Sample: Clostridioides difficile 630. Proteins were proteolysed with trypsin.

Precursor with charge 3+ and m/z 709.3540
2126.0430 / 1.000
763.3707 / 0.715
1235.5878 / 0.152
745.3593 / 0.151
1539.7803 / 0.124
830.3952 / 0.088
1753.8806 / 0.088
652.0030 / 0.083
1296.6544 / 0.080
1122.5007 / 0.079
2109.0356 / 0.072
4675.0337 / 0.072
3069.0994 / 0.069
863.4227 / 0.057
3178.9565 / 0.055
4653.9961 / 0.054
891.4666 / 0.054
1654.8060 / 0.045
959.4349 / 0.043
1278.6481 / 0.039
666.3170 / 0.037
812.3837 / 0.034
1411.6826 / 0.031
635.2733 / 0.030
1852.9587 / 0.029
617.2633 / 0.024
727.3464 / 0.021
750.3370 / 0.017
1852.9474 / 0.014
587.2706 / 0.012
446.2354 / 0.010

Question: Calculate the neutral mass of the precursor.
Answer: In daltons, 2125.040, from (m/z − 1.00728) × 3.

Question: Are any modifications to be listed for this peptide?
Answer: No modifications to list.

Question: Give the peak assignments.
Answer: 446.2354 = y8++; 587.2706 = b6; 617.2633 = int. PGTTME; 652.0030 = y17+++; 666.3170 = y6; 745.3593 = y7-H2O; 763.3707 = y7; 812.3837 = b8-H2O; 830.3952 = b8; 891.4666 = y8; 959.4349 = b9; 1122.5007 = b10; 1235.5878 = b11; 1278.6481 = y11-H2O; 1296.6544 = y11; 1411.6826 = y12; 1539.7803 = y13; 1654.8060 = y14; 1753.8806 = y15; 1852.9474 = y16; 2126.0430 = precursor

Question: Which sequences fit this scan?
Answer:
  GDTVVDKDEYIKPGTTMEK, 99%